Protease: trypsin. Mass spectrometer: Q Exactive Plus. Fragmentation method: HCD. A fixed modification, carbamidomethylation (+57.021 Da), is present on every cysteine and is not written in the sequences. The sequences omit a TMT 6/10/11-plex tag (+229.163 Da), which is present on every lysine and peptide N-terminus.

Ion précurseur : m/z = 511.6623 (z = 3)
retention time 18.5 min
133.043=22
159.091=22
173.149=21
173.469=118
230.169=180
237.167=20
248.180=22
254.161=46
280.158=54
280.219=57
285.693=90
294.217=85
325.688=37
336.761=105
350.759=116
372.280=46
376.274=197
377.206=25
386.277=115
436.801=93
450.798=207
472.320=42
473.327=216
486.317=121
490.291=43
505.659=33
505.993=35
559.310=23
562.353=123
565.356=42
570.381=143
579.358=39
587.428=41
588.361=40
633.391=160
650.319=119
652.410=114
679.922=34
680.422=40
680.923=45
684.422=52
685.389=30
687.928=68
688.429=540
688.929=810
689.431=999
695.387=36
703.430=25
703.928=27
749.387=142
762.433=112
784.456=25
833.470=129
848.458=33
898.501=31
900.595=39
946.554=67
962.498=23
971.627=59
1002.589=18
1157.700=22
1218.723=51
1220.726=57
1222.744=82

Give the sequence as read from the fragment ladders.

For the precursor at m/z 511.6623 in charge state 3+, the neutral mass is 1531.965 Da.

With water plus a proton (19.018) as the starting point, the y ladder from the C-terminus reads:
y1 376.274: +357.256 = K(+229.16)
y2 562.353: +186.079 = W
y3 633.391: +71.038 = A
y4 762.433: +129.042 = E
y5 833.470: +71.037 = A
y6 946.554: +113.084 = L/I
Subtracting the last y ion from MH+: 586.42 = K(+229.16) with the terminal +229.16

The b-ion series, read from the N-terminus, with a start of 1.007 (one proton):
b1 587.428: +586.421 = K(+229.16) with the terminal +229.16
b ion 900.595: +313.167 = residues not identified by this step
b ion 971.627: +71.032 = A
b ion 1157.700: +186.073 = W
MH+ - H2O - last b ion: 357.26 = K(+229.16)

The spectrum is assigned to KIAEAWK, calculated mass 1531.969 Da. The mass differences alone cannot distinguish L from I.

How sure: 0.99
Ion assignments: 159.091 (immonium W), 230.169 (whole tag), 294.217 (b1++), 350.759 (b2++), 376.274 (y1), 386.277 (b3++), 450.798 (b4++), 486.317 (b5++), 505.659 (prec-H2O+++), 505.993 (prec-H2O+++ isotope), 562.353 (y2), 579.358 (b6++), 587.428 (b1), 633.391 (y3), 762.433 (y4), 833.470 (y5), 900.595 (b4), 946.554 (y6), 971.627 (b5), 1157.700 (b6)